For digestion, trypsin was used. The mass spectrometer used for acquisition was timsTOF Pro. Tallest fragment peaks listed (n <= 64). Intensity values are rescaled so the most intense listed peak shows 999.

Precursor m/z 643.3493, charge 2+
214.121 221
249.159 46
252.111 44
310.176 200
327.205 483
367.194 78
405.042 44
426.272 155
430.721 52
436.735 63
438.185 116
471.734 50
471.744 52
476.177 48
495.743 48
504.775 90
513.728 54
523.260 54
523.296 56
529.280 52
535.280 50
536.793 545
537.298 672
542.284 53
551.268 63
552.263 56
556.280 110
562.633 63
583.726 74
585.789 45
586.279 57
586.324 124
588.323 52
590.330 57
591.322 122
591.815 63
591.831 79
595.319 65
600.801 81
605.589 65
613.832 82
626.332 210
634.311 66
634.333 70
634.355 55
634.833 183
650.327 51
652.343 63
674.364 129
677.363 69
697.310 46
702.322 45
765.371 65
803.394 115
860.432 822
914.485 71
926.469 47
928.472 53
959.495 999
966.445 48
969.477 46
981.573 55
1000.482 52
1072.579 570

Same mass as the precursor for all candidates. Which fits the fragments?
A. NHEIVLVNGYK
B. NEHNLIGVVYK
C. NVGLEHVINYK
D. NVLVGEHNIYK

NVLVGEHNIYK, choice D.

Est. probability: 0.99
Ions assigned: 310.176 y_2+, 537.298 y_4+, 674.364 y_5+, 803.394 y_6+, 860.432 y_7+, 430.721 y_7++, 959.495 y_8+, 1072.579 y_9+, 536.793 y_9++, 586.324 y_10++, 214.121 b_2+, 327.205 b_3+, 426.272 b_4+, 471.734 y_8-NH3++, 595.319 b_6-NH3+, 634.333 precursor-H2O++, 634.833 precursor-NH3++, 252.111 int. HN